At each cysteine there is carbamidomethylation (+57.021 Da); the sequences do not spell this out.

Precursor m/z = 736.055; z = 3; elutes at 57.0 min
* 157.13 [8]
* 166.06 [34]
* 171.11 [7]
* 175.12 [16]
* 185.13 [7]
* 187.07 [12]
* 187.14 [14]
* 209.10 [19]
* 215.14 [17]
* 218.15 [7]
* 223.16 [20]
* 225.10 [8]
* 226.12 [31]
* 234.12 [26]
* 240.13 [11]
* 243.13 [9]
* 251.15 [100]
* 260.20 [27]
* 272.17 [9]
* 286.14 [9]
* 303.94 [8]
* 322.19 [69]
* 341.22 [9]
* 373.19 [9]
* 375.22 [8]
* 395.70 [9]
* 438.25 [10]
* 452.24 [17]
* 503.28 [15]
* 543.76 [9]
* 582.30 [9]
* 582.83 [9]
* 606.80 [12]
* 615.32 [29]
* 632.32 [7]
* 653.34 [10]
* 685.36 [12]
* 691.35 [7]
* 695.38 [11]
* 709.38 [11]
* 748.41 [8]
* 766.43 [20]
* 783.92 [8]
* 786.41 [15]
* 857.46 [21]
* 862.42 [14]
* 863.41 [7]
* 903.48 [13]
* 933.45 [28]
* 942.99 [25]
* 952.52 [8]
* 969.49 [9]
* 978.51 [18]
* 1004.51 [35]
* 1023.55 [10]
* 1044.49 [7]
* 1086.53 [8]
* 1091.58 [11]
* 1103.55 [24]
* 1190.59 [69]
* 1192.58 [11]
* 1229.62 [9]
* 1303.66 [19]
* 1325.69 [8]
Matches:
1. IHAPLFSHISGIATEEGADLK: secure, 99%
Bonds covered: 12 of 20; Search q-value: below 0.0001; From protein: Microtubule-associated protein (Map4, A0A0G2JFH2); Protein positions: 597-617; Taxon: Mus musculus; Observed mass: 2205.143 Da
Fragment ions:
260.20 → y2+ +LK
375.22 → y3+ +D
503.28 → y5+ +GA
632.32 → y6+ +E
862.42 → y8+ +TE
933.45 → y9+ +A
1103.55 → y11+ +GI
1190.59 → y12+ +S
1303.66 → y13+ +I
942.99 → y18++
978.51 → y19++ +A
251.15 → b2+ +IH
322.19 → b3+ +A
766.43 → b7+
903.48 → b8+ +H
452.24 → b8++
1086.53 → y11-NH3+
543.76 → y11-NH3++
969.49 → y19-H2O++
748.41 → b7-H2O+
223.16 → a2+
157.13 → internal IA-CO
171.11 → internal GI
185.13 → internal IA
187.07 → internal EG
209.10 → internal HA
225.10 → internal SH
582.30 → internal PLFSH

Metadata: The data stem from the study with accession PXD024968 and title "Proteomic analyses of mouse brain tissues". Sample origin: Mus musculus. Proteins were proteolysed with trypsin. Recorded with HCD fragmentation (instrument: Q Exactive HF).